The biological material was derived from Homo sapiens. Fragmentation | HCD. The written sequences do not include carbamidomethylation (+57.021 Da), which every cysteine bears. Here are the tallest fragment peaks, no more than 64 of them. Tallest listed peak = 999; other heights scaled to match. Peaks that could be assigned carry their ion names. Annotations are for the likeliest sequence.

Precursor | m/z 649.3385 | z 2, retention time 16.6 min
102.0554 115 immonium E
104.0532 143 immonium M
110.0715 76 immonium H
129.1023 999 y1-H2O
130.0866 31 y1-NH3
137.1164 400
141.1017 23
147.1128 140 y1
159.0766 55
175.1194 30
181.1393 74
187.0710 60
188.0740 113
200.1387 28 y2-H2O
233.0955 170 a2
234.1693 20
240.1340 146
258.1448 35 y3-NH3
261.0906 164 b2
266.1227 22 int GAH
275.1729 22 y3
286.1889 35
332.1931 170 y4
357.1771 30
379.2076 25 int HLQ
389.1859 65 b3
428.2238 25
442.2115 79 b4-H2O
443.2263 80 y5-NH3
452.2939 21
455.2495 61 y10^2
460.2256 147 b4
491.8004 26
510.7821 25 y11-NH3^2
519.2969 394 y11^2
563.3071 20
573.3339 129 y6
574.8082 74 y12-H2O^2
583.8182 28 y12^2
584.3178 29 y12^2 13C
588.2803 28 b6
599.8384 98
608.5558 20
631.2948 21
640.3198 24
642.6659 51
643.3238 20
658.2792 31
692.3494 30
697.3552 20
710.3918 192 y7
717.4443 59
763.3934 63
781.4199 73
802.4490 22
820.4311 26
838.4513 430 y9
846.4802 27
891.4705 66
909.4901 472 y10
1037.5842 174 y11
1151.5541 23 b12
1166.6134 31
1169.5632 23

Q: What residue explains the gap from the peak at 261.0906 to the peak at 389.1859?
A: The spacing of 128.0953 matches lysine (K), whose residue mass is 128.0950.

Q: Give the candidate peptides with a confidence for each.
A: MEKAGAHLQGGAK
How sure: firm